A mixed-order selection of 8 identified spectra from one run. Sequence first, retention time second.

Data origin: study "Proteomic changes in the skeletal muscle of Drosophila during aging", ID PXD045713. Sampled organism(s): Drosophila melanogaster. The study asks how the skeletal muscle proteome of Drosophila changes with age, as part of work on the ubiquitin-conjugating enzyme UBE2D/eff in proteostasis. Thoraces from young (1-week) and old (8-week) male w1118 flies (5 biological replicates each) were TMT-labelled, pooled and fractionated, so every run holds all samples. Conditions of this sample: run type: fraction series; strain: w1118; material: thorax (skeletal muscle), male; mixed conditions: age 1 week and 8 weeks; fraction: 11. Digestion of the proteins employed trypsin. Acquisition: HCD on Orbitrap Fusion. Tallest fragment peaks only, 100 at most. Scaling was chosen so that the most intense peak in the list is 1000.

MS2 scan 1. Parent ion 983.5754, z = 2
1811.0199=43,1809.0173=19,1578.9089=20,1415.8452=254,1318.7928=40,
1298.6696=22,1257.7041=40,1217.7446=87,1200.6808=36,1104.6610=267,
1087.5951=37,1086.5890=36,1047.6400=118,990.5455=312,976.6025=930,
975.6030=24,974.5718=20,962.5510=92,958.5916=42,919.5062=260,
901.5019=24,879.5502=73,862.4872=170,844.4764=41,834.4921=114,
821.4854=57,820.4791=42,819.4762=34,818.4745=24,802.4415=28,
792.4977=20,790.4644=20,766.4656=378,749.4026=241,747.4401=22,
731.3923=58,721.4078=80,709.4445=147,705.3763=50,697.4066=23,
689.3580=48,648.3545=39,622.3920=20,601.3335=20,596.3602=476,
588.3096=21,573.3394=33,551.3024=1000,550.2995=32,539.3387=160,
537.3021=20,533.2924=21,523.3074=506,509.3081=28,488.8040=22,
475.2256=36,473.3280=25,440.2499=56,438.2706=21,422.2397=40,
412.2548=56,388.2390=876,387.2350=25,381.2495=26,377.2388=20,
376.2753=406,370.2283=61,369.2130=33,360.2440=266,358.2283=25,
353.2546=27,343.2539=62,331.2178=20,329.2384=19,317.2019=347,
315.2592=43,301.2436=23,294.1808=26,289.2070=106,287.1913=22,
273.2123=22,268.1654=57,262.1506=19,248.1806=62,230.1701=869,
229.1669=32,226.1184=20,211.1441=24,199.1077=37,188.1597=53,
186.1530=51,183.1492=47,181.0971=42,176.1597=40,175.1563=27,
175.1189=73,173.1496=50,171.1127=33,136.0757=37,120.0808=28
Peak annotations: {"136.0757": "imm. Y", "171.1127": "internal LG", "181.0971": "internal PT-H2O", "183.1492": "internal PL-CO", "199.1077": "internal PT", "211.1441": "internal PL", "226.1184": "internal GAP", "230.1701": "tag ion", "268.1654": "internal PLG", "289.2070": "a1", "317.2019": "b1", "360.2440": "a2", "369.2130": "internal PTLG", "370.2283": "b2-H2O", "376.2753": "y1", "381.2495": "internal PLGL", "388.2390": "b2", "438.2706": "internal PLGLG", "440.2499": "internal PTLGA", "488.8040": "y7(2+)", "523.3074": "a3", "533.2924": "b3-H2O", "537.3021": "internal PTLGAP", "539.3387": "y2", "551.3024": "b3", "596.3602": "y3", "601.3335": "internal PLGLGY", "648.3545": "b4", "709.4445": "y4", "721.4078": "a5", "731.3923": "b5-H2O", "749.4026": "b5", "766.4656": "y5", "834.4921": "a6", "844.4764": "b6-H2O", "862.4872": "b6", "879.5502": "y6", "901.5019": "b7-H2O", "919.5062": "b7", "962.5510": "a8", "974.5718": "precursor-H2O(2+)", "976.6025": "y7", "990.5455": "b8", "1047.6400": "y8", "1087.5951": "b9", "1104.6610": "y9", "1200.6808": "b10", "1217.7446": "y10", "1257.7041": "b11", "1318.7928": "y11", "1415.8452": "y12", "1578.9089": "y13"}
ID: (+229.16)-SAYPTLGAPLGLGYK(+229.16) (secure)
Recorded at 98.5 min

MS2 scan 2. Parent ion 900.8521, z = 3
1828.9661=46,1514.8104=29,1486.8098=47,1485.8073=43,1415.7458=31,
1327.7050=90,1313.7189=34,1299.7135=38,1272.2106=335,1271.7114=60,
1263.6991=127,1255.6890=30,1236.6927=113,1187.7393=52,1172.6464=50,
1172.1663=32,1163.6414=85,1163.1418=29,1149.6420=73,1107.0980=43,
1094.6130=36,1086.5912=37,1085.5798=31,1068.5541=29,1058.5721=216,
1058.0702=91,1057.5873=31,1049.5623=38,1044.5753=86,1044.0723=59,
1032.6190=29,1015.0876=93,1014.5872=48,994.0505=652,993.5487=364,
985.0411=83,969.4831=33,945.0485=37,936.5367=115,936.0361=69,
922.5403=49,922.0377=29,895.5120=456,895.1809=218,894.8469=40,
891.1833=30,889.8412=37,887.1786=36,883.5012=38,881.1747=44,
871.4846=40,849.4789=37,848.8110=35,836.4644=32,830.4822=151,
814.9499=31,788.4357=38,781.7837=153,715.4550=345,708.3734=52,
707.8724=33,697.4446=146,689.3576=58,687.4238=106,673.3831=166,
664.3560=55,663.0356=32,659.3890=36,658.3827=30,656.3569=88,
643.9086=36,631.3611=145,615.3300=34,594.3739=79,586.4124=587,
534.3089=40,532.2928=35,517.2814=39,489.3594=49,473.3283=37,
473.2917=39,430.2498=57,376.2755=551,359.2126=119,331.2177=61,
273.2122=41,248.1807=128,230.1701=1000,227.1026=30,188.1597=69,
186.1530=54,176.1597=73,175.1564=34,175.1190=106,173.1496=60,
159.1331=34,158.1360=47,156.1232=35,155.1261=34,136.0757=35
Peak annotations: {"230.1701": "tag ion", "331.2177": "a1", "359.2126": "b1", "376.2755": "y1", "430.2498": "b2", "489.3594": "y2", "517.2814": "b3", "586.4124": "y3", "594.3739": "y6(2+)", "643.9086": "y7(2+)", "656.3569": "b4-NH3", "659.3890": "internal SVK(+229.16)D", "664.3560": "b10(2+)", "673.3831": "b4", "687.4238": "y8(2+)", "697.4446": "y4-H2O", "707.8724": "b11(2+)", "708.3734": "b11(2+) 13C", "715.4550": "y4", "830.4822": "y5", "894.8469": "precursor-H2O(3+)", "895.1809": "precursor-NH3(3+)", "895.5120": "precursor-NH3(3+) 13C", "936.0361": "b13(2+)", "936.5367": "b13(2+) 13C", "969.4831": "b7-NH3", "985.0411": "b14-NH3(2+)", "993.5487": "b14(2+)", "994.0505": "b14(2+) 13C", "1014.5872": "y14(2+)", "1015.0876": "y14(2+) 13C", "1049.5623": "b15-NH3(2+)", "1057.5873": "a8", "1058.0702": "b15(2+)", "1058.5721": "b15(2+) 13C", "1068.5541": "b8-NH3", "1085.5798": "b8", "1086.5912": "b8 13C", "1163.1418": "b17(2+)", "1187.7393": "y6", "1299.7135": "a10", "1327.7050": "b10"}
ID: (+229.16)-EASRPESVLESVK(+229.16)DEPIK(+229.16) (secure)
Recorded at 66.2 min

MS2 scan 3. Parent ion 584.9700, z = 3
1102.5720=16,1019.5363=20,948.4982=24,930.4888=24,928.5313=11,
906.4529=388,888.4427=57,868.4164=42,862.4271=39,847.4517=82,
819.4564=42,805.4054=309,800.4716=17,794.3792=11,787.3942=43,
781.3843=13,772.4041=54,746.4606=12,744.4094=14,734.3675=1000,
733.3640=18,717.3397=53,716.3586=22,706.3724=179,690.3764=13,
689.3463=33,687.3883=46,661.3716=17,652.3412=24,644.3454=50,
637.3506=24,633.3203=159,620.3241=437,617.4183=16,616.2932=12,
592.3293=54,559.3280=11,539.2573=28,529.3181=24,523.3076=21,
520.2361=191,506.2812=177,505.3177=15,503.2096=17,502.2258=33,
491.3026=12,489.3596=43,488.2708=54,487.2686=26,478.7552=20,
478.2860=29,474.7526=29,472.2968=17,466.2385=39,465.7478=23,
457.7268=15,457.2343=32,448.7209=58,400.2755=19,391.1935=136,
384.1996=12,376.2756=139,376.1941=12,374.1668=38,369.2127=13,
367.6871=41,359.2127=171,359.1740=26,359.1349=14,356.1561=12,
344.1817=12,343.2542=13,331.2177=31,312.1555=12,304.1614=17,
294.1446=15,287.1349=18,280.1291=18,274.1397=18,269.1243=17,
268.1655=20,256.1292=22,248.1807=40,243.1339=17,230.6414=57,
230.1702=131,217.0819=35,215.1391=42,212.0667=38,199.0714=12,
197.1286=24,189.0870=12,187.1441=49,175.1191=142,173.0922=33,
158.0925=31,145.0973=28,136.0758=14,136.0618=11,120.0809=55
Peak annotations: {"120.0809": "imm. F", "145.0973": "internal TA-CO", "158.0925": "y1-NH3", "173.0922": "internal TA", "175.1191": "y1", "187.1441": "internal LT-CO", "189.0870": "internal ES-CO", "197.1286": "internal LT-H2O", "199.0714": "internal ES-H2O", "215.1391": "internal LT", "217.0819": "internal ES", "230.1702": "tag ion", "243.1339": "internal LE", "256.1292": "internal TAT-H2O", "274.1397": "internal TAT", "287.1349": "y2-NH3", "304.1614": "y2", "331.2177": "a1", "344.1817": "internal TLE", "359.1740": "y6-NH3(2+)", "359.2127": "b1", "367.6871": "y6(2+)", "374.1668": "y3-NH3", "391.1935": "y3", "478.2860": "a2", "488.2708": "b2-H2O", "502.2258": "y4-H2O", "503.2096": "y4-NH3", "506.2812": "b2", "520.2361": "y4", "592.3293": "a3", "616.2932": "y5-NH3", "620.3241": "b3", "633.3203": "y5", "706.3724": "a4", "716.3586": "b4-H2O", "717.3397": "b4-NH3", "734.3675": "b4", "787.3942": "y7-H2O", "805.4054": "y7", "819.4564": "a5", "847.4517": "b5", "888.4427": "y8-H2O", "906.4529": "y8", "930.4888": "b6-H2O", "948.4982": "b6", "1019.5363": "b7", "1102.5720": "b8-H2O"}
ID: (+229.16)-EFNNLTATLESER (secure)
Recorded at 71.0 min

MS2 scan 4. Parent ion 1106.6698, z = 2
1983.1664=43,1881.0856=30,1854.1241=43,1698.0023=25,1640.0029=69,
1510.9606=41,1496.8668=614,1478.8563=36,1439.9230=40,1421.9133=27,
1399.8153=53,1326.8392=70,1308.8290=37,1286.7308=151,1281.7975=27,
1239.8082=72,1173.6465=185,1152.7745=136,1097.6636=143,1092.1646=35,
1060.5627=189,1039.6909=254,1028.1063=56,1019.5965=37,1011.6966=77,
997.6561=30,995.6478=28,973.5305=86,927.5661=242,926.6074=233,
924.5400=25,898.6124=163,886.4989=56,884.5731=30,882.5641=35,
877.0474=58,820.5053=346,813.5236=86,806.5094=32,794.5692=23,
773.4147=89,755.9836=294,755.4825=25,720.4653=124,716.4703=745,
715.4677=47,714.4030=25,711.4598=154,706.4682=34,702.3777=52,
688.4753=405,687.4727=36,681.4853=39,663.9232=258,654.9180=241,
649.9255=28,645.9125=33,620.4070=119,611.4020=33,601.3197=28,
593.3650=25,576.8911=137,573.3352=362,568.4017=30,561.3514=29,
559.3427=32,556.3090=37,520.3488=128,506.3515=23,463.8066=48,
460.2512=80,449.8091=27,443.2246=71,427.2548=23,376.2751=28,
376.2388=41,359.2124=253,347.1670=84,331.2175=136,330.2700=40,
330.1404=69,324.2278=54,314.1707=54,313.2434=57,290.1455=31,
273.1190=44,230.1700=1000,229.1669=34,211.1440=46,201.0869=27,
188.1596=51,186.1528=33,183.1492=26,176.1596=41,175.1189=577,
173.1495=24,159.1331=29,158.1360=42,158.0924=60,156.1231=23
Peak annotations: {"158.0924": "y1-NH3", "175.1189": "y1", "183.1492": "internal PI-CO", "201.0869": "internal AE", "211.1440": "internal PI", "230.1700": "tag ion", "273.1190": "y2-NH3", "290.1455": "y2", "314.1707": "internal IAE", "324.2278": "internal PII", "330.1404": "y3-NH3", "331.2175": "a1", "347.1670": "y3", "359.2124": "b1", "427.2548": "internal IAEL", "443.2246": "y4-NH3", "460.2512": "y4", "556.3090": "y5-NH3", "568.4017": "internal K(+229.16)PI", "573.3352": "y5", "654.9180": "b8-H2O(2+)", "663.9232": "b8(2+)", "681.4853": "internal K(+229.16)PII", "688.4753": "a2", "702.3777": "y6", "711.4598": "b9-H2O(2+)", "716.4703": "b2", "720.4653": "b9(2+)", "755.9836": "b10(2+)", "773.4147": "y7", "813.5236": "b3", "820.5053": "b11(2+)", "877.0474": "b12(2+)", "886.4989": "y8", "898.6124": "a4", "926.6074": "b4", "927.5661": "y15(2+)", "973.5305": "y9", "1011.6966": "a5", "1039.6909": "b5", "1060.5627": "y10", "1097.6636": "precursor-H2O(2+)", "1152.7745": "b6", "1173.6465": "y11", "1239.8082": "b7", "1286.7308": "y12", "1308.8290": "b8-H2O", "1326.8392": "b8", "1399.8153": "y13", "1421.9133": "b9-H2O", "1439.9230": "b9", "1478.8563": "y14-H2O", "1496.8668": "y14", "1510.9606": "b10", "1640.0029": "b11", "1854.1241": "y15"}
ID: (+229.16)-EK(+229.16)PIIISSIAELLGDR (secure)
Recorded at 140.1 min

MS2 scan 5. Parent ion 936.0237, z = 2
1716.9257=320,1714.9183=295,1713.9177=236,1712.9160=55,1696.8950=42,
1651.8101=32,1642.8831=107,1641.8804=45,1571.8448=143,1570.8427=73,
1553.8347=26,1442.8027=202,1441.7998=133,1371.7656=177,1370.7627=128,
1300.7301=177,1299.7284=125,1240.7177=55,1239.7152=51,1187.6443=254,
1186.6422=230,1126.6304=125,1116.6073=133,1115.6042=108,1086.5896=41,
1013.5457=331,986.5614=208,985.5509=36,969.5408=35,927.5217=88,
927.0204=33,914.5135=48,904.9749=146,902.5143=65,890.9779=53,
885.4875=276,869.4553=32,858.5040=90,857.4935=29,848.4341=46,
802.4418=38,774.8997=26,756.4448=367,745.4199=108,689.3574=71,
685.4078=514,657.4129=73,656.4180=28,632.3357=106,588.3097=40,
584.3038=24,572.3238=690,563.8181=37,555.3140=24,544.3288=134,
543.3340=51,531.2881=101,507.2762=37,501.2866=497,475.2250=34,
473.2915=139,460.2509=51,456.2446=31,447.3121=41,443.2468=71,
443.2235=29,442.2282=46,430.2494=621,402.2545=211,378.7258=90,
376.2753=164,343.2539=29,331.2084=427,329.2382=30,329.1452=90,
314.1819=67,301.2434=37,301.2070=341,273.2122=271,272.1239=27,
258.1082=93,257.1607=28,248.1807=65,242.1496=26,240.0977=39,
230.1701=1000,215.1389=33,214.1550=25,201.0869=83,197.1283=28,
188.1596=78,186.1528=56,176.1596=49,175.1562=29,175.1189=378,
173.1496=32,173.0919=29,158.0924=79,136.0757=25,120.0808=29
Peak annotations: {"158.0924": "y1-NH3", "173.0919": "internal TA", "175.1189": "y1", "197.1283": "internal LT-H2O", "201.0869": "internal EA", "214.1550": "internal QI-CO", "215.1389": "internal LT", "230.1701": "tag ion", "240.0977": "internal EQ-H2O", "242.1496": "internal QI", "257.1607": "y2-NH3", "258.1082": "internal EQ", "272.1239": "internal EAA", "273.2122": "a1", "301.2070": "b1", "314.1819": "y3-NH3", "329.1452": "internal AEQ", "331.2084": "y3", "402.2545": "a2", "430.2494": "b2", "442.2282": "internal LAEQ", "443.2235": "y4-NH3", "460.2509": "y4", "473.2915": "a3", "501.2866": "b3", "531.2881": "y5", "544.3288": "a4", "572.3238": "b4", "632.3357": "y6", "657.4129": "a5", "685.4078": "b5", "745.4199": "y7", "756.4448": "b6", "857.4935": "a7", "858.5040": "y8", "885.4875": "b7", "927.0204": "precursor-H2O(2+)", "969.5408": "y9-NH3", "985.5509": "a8", "986.5614": "y9", "1013.5457": "b8", "1115.6042": "y10", "1116.6073": "y10 13C", "1126.6304": "b9", "1186.6422": "y11", "1187.6443": "y11 13C", "1239.7152": "b10", "1240.7177": "b10 13C", "1299.7284": "y12", "1300.7301": "y12 13C", "1370.7627": "y13", "1371.7656": "y13 13C", "1441.7998": "y14", "1442.8027": "y14 13C", "1570.8427": "y15"}
ID: (+229.16)-AEAALAEQILTAEGVR (secure)
Recorded at 105.3 min

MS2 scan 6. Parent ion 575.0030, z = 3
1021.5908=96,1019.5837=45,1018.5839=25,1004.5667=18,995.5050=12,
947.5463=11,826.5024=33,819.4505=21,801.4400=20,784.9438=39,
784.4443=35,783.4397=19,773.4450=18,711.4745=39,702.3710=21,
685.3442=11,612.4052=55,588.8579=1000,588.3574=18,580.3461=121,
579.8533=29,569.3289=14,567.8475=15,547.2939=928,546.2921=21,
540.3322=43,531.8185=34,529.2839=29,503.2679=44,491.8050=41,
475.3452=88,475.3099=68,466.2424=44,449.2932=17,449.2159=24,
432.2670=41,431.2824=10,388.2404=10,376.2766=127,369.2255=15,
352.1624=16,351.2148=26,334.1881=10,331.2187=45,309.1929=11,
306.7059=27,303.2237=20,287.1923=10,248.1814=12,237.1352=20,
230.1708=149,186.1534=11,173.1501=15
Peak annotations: {"230.1708": "tag ion", "237.1352": "internal VH", "303.2237": "a1", "306.7059": "y3(2+)", "331.2187": "b1", "351.2148": "internal PPR", "352.1624": "internal DVH", "376.2766": "y1", "432.2670": "b2", "466.2424": "internal DPPR", "475.3452": "y2", "491.8050": "y6(2+)", "529.2839": "b3-H2O", "531.8185": "y7-NH3(2+)", "540.3322": "y7(2+)", "547.2939": "b3", "569.3289": "precursor-NH3(3+)", "579.8533": "y8-H2O(2+)", "580.3461": "y8-NH3(2+)", "588.8579": "y8(2+)", "612.4052": "y3", "702.3710": "internal PPRDVH", "711.4745": "y4", "826.5024": "y5", "995.5050": "b7-NH3"}
ID: (+229.16)-TTDPPRDVHVK(+229.16) (secure)
Recorded at 29.1 min

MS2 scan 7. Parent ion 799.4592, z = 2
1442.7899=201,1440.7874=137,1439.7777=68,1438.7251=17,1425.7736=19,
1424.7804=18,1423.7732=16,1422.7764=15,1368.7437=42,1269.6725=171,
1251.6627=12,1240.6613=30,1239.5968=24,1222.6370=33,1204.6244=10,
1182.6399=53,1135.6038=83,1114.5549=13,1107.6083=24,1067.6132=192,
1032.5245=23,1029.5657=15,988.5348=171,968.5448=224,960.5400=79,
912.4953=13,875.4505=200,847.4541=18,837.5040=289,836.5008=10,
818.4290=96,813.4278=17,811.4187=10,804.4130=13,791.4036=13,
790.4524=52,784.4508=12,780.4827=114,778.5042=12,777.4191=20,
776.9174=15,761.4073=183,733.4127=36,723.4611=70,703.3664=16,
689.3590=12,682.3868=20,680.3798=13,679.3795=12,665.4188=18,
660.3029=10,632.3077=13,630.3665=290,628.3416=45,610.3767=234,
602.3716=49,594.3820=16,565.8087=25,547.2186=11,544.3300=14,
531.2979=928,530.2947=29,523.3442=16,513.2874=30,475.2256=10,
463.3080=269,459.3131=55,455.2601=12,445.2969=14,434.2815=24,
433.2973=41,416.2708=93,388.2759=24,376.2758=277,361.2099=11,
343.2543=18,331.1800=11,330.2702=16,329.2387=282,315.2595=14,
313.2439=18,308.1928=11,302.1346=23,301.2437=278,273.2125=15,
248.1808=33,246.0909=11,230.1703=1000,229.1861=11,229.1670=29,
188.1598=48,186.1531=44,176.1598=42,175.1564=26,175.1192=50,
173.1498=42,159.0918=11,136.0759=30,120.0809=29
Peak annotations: {"120.0809": "imm. F", "230.1703": "tag ion", "246.0909": "internal MGG", "301.2437": "a1", "302.1346": "internal SDV", "329.2387": "b1", "376.2758": "y1", "388.2759": "a2", "416.2708": "b2", "445.2969": "y2-H2O", "463.3080": "y2", "513.2874": "b3-H2O", "531.2979": "b3", "602.3716": "a4", "610.3767": "y3", "630.3665": "b4", "723.4611": "y4", "733.4127": "a5", "761.4073": "b5", "780.4827": "y5", "790.4524": "precursor-H2O(2+)", "818.4290": "b6", "837.5040": "y6", "847.4541": "a7", "875.4505": "b7", "960.5400": "a8", "968.5448": "y7", "988.5348": "b8", "1067.6132": "y8", "1107.6083": "a9", "1135.6038": "b9", "1182.6399": "y9", "1204.6244": "b10-H2O", "1222.6370": "b10", "1251.6627": "y10-H2O", "1269.6725": "y10"}
ID: (+229.16)-VSDVMGGLFSK(+229.16) (probable)
Recorded at 99.4 min

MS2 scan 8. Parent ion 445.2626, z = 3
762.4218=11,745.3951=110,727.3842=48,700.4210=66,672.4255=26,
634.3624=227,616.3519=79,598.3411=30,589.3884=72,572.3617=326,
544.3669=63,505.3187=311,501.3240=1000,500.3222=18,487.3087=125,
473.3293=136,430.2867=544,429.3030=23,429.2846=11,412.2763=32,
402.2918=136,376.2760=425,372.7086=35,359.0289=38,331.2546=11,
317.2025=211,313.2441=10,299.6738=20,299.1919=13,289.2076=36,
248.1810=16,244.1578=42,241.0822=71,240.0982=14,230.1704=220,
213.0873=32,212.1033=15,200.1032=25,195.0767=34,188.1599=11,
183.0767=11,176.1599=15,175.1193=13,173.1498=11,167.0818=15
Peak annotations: {"200.1032": "internal AQ", "230.1704": "tag ion", "244.1578": "y2-H2O(2+)", "289.2076": "a1", "317.2025": "b1", "372.7086": "y4-H2O(2+)", "376.2760": "y1", "402.2918": "a2", "412.2763": "b2-H2O", "430.2867": "b2", "473.3293": "a3", "487.3087": "y2-H2O", "501.3240": "b3", "505.3187": "y2", "544.3669": "a4", "572.3617": "b4", "616.3519": "y3-H2O", "634.3624": "y3", "672.4255": "a5", "700.4210": "b5", "745.3951": "y4-NH3", "762.4218": "y4"}
ID: (+229.16)-SLAAQEEK(+229.16) (secure)
Recorded at 32.5 min